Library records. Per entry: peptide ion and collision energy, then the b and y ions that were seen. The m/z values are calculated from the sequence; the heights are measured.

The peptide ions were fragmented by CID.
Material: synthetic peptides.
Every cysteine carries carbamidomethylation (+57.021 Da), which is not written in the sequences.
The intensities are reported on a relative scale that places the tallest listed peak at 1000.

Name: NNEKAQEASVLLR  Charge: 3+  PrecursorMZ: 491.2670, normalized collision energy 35
175.119 / 70 <y1>;
201.147 / 20 <y3^2+>;
250.681 / 20 <y4^2+>;
279.138 / 110 <b5^2+>;
288.203 / 460 <y2>;
294.197 / 80 <y5^2+>;
329.716 / 100 <y6^2+>;
343.167 / 230 <b6^2+>;
358.136 / 30 <b3>;
394.237 / 50 <y7^2+>;
401.287 / 1000 <y3>;
407.688 / 450 <b7^2+>;
443.207 / 890 <b8^2+>;
458.267 / 120 <y8^2+>;
486.723 / 30 <b9^2+>;
500.355 / 400 <y4>;
536.257 / 390 <b10^2+>;
557.268 / 240 <b5>;
557.833 / 100 <y10^2+>;
587.388 / 980 <y5>;
592.799 / 770 <b11^2+>;
622.354 / 60 <y11^2+>;
649.341 / 140 <b12^2+>;
658.425 / 280 <y6>;
685.326 / 140 <b6>;
787.467 / 180 <y7>;
814.369 / 160 <b7>;
885.406 / 70 <b8>;
972.438 / 30 <b9>

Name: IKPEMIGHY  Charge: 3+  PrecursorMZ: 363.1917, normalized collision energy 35
182.081 / 240 <y1>;
188.584 / 20 <y3^2+>;
234.644 / 370 <b4^2+>;
242.186 / 80 <b2>;
245.126 / 250 <y4^2+>;
300.165 / 210 <b5^2+>;
310.647 / 80 <y5^2+>;
319.140 / 70 <y2>;
356.707 / 280 <b6^2+>;
375.168 / 20 <y6^2+>;
376.162 / 770 <y3>;
423.694 / 430 <y7^2+>;
453.747 / 150 <b8^2+>;
468.282 / 60 <b4>;
487.742 / 1000 <y8^2+>;
489.246 / 690 <y4>;
599.322 / 220 <b5>;
620.286 / 60 <y5>

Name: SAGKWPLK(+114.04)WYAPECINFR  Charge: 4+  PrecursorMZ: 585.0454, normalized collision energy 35
218.619 / 10 <y3^2+>;
265.640 / 20 <b5^2+>;
275.161 / 30 <y4^2+>;
314.166 / 50 <b6^2+>;
322.187 / 80 <y2>;
344.193 / 40 <b4>;
355.176 / 160 <y5^2+>;
370.708 / 100 <b7^2+>;
419.697 / 30 <y6^2+>;
436.230 / 420 <y3>;
444.568 / 30 <b10^3+>;
468.224 / 1000 <y7^2+>;
491.777 / 290 <b8^2+>;
500.598 / 100 <b12^3+>;
503.742 / 270 <y8^2+>;
530.272 / 120 <b5>;
533.258 / 170 <y11^3+>;
543.612 / 390 <b13^3+>;
549.314 / 460 <y4>;
570.952 / 120 <y12^3+>;
596.956 / 150 <b14^3+>;
603.303 / 20 <y13^3+>;
627.325 / 40 <b6>;
634.650 / 40 <b15^3+>;
665.330 / 50 <y14^3+>;
666.348 / 150 <b10^2+>;
672.665 / 50 <b16^3+>;
678.314 / 460 <y10^2+>;
701.867 / 640 <b11^2+>;
708.028 / 50 <y15^3+>;
709.345 / 300 <y5>;
721.688 / 160 <b17^3+>;
727.035 / 610 <y16^3+>;
740.409 / 120 <b7>;
750.393 / 50 <b12^2+>;
799.383 / 500 <y11^2+>;
814.915 / 300 <b13^2+>;
838.388 / 50 <y6>;
855.925 / 40 <y12^2+>;
894.930 / 360 <b14^2+>;
904.451 / 30 <y13^2+>;
935.440 / 100 <y7>;
951.472 / 40 <b15^2+>;
982.547 / 20 <b8>;
997.491 / 10 <y14^2+>;
1006.477 / 30 <y8>

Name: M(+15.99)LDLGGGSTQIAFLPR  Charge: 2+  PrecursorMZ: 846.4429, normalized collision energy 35
261.127 / 80 <b2>;
272.172 / 350 <y2>;
376.154 / 220 <b3>;
385.256 / 700 <y3>;
473.279 / 40 <y8^2+>;
489.238 / 180 <b4>;
532.324 / 660 <y4>;
546.259 / 100 <b5>;
602.328 / 40 <y12^2+>;
603.281 / 900 <b6>;
658.870 / 100 <y13^2+>;
660.302 / 90 <b7>;
716.445 / 300 <y6>;
747.334 / 100 <b8>;
772.925 / 30 <y15^2+>;
945.552 / 280 <y8>;
976.440 / 150 <b10>;
1032.584 / 210 <y9>;
1089.525 / 670 <b11>;
1146.627 / 460 <y11>;
1160.562 / 300 <b12>;
1203.648 / 1000 <y12>;
1307.630 / 540 <b13>;
1316.732 / 240 <y13>;
1420.714 / 590 <b14>;
1431.759 / 160 <y14>;
1517.767 / 30 <b15>

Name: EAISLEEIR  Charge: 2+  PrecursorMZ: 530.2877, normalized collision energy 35
175.119 / 140 <y1>;
201.087 / 110 <b2>;
288.203 / 210 <y2>;
314.171 / 70 <b3>;
330.190 / 40 <y5^2+>;
373.706 / 70 <y6^2+>;
401.203 / 40 <b4>;
417.246 / 400 <y3>;
430.248 / 290 <y7^2+>;
465.766 / 20 <y8^2+>;
514.287 / 90 <b5>;
546.288 / 1000 <y4>;
643.330 / 30 <b6>;
659.372 / 360 <y5>;
746.404 / 810 <y6>;
772.372 / 20 <b7>;
859.488 / 120 <y7>;
885.456 / 20 <b8>

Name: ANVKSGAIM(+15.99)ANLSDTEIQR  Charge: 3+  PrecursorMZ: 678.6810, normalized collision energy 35
285.156 / 10 <b3>;
303.178 / 90 <y2>;
323.680 / 20 <y5^2+>;
371.216 / 30 <b8^2+>;
413.251 / 220 <b4>;
416.262 / 190 <y3>;
424.709 / 20 <y7^2+>;
444.734 / 70 <b9^2+>;
480.253 / 60 <b10^2+>;
481.251 / 50 <y8^2+>;
500.283 / 90 <b5>;
537.274 / 210 <b11^2+>;
538.273 / 70 <y9^2+>;
545.304 / 180 <y4>;
557.304 / 100 <b6>;
573.791 / 80 <y10^2+>;
593.816 / 1000 <b12^2+>;
628.341 / 280 <b7>;
637.332 / 170 <b13^2+>;
646.352 / 320 <y5>;
647.309 / 220 <y11^2+>;
694.846 / 130 <b14^2+>;
703.851 / 50 <y12^2+>;
739.369 / 30 <y13^2+>;
741.425 / 170 <b8>;
745.369 / 140 <b15^2+>;
761.379 / 320 <y6>;
767.880 / 110 <y14^2+>;
809.891 / 230 <b16^2+>;
811.396 / 240 <y15^2+>;
848.411 / 870 <y7>;
866.433 / 150 <b17^2+>;
875.444 / 20 <y16^2+>;
888.461 / 90 <b9>;
924.978 / 50 <y17^2+>;
930.462 / 190 <b18^2+>;
959.498 / 90 <b10>;
961.495 / 180 <y8>;
1073.541 / 60 <b11>;
1075.538 / 60 <y9>;
1146.575 / 70 <y10>;
1186.625 / 10 <b12>

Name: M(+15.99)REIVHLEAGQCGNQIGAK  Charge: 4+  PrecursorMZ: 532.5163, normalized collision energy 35
218.150 / 30 <y2>;
258.661 / 10 <y5^2+>;
275.171 / 230 <y3>;
304.144 / 10 <b2>;
315.682 / 30 <y6^2+>;
344.193 / 60 <y7^2+>;
384.866 / 20 <b10^3+>;
388.255 / 190 <y4>;
391.703 / 20 <b6^2+>;
424.208 / 240 <y8^2+>;
427.552 / 650 <b11^3+>;
433.186 / 690 <b3>;
448.245 / 20 <b7^2+>;
480.896 / 650 <b12^3+>;
488.237 / 40 <y9^2+>;
494.909 / 30 <y14^3+>;
499.903 / 160 <b13^3+>;
512.766 / 190 <b8^2+>;
516.314 / 350 <y5>;
537.917 / 40 <b14^3+>;
548.284 / 120 <b9^2+>;
565.626 / 10 <y16^3+>;
576.795 / 190 <b10^2+>;
580.603 / 420 <b15^3+>;
608.640 / 80 <y17^3+>;
616.788 / 20 <y12^2+>;
618.298 / 400 <b16^3+>;
630.357 / 300 <y6>;
637.305 / 290 <b17^3+>;
640.824 / 1000 <b11^2+>;
645.339 / 20 <b5>;
660.984 / 290 <b18^3+>;
673.330 / 10 <y13^2+>;
687.378 / 570 <y7>;
720.840 / 200 <b12^2+>;
741.860 / 20 <y14^2+>;
749.350 / 90 <b13^2+>;
806.372 / 30 <b14^2+>;
847.409 / 190 <y8>;
847.936 / 80 <y16^2+>;
870.401 / 140 <b15^2+>;
955.454 / 10 <b17^2+>

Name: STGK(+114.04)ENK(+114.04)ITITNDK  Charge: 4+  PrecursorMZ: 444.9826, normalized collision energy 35
147.113 / 10 <y1>;
189.087 / 120 <b2>;
239.119 / 130 <y4^2+>;
244.627 / 50 <b4^2+>;
262.140 / 30 <y2>;
295.661 / 140 <y5^2+>;
309.148 / 40 <b5^2+>;
325.161 / 30 <b7^3+>;
346.185 / 180 <y6^2+>;
362.856 / 420 <b8^3+>;
366.170 / 50 <b6^2+>;
376.183 / 220 <y3>;
387.547 / 200 <y9^3+>;
396.539 / 390 <b9^3+>;
402.727 / 100 <y7^2+>;
430.561 / 120 <y10^3+>;
434.233 / 280 <b10^3+>;
467.916 / 110 <b11^3+>;
477.230 / 1000 <y4>;
487.239 / 270 <b7^2+>;
488.246 / 120 <b4>;
505.930 / 50 <b12^3+>;
511.274 / 40 <y11^3+>;
530.281 / 390 <y12^3+>;
543.781 / 310 <b8^2+>;
544.273 / 350 <b13^3+>;
563.964 / 50 <y13^3+>;
580.817 / 160 <y9^2+>;
590.314 / 360 <y5>;
594.304 / 380 <b9^2+>;
617.289 / 20 <b5>;
645.338 / 20 <y10^2+>;
650.846 / 150 <b10^2+>;
691.362 / 510 <y6>;
701.370 / 10 <b11^2+>;
804.446 / 20 <y7>